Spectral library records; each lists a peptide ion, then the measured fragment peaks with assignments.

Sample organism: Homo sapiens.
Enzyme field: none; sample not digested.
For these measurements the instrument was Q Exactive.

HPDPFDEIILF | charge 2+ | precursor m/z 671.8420
120.077/156
123.080/40
129.102/78
132.102/64
133.086/90
136.062/63
136.075/132
164.819/32
165.054/34
166.086/171 <y(1)>
169.086/43
177.113/45
182.080/43
199.181/44 <int II-CO>
215.139/49
226.216/85
227.176/44 <int II>
234.135/63
244.226/213
269.137/36
279.170/254 <y(2)>
288.225/33
310.775/43
311.755/35
328.225/35
332.136/53 <b(3)-H2O>
350.146/86 <b(3)>
583.776/46
604.220/57
701.287/47
709.291/89 <b(6)>
814.361/108
820.334/69
838.337/705 <b(7)>
923.416/90
933.415/105 <b(8)-H2O>
951.419/999 <b(8)>
1046.493/111 <b(9)-H2O>
1064.509/553 <b(9)>
1352.586/72
Probability correct: 99%